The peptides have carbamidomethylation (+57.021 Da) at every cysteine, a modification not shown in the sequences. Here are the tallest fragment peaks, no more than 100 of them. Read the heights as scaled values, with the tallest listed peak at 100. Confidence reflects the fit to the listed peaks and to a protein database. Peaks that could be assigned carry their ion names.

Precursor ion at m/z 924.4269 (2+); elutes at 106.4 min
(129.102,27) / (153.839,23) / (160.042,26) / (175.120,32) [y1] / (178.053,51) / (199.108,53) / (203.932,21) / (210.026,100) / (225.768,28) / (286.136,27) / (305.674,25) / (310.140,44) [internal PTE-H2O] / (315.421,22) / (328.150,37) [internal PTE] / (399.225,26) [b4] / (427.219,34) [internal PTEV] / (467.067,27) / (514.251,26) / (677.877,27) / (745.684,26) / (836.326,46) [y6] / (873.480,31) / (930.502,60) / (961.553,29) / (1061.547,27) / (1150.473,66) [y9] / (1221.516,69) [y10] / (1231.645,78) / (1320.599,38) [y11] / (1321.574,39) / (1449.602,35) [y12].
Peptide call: ISPTEVANSICQDEER
P(correct): 90%
Mods: only the fixed ones
Elemental formula: C74H122N22O31S
Monoisotopic mass: 1846.8367 Da
Mass error: +1.4 ppm
Matched intensity: 36%
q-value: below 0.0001
Protein: Uncharacterized protein (LtaPh_1912651, A0A640KEC3)
Location: 145-160
Organism: Leishmania tarentolae
Observed mass: 1846.839 Da
Probable co-eluting peptide: MLCNVGLMGPQVTTTAR (2+, m/z 924.96): y8 873.480, y9 930.502, y10 1061.547, y12 1231.645

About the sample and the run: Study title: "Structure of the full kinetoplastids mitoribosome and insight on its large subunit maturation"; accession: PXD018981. The study covers Leishmania tarentolae and Trypanosoma cruzi cruzi. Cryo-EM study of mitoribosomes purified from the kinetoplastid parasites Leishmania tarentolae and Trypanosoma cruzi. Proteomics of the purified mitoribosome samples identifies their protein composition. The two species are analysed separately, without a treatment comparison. For digestion, trypsin was used. Spectra were recorded on Q Exactive using HCD fragmentation.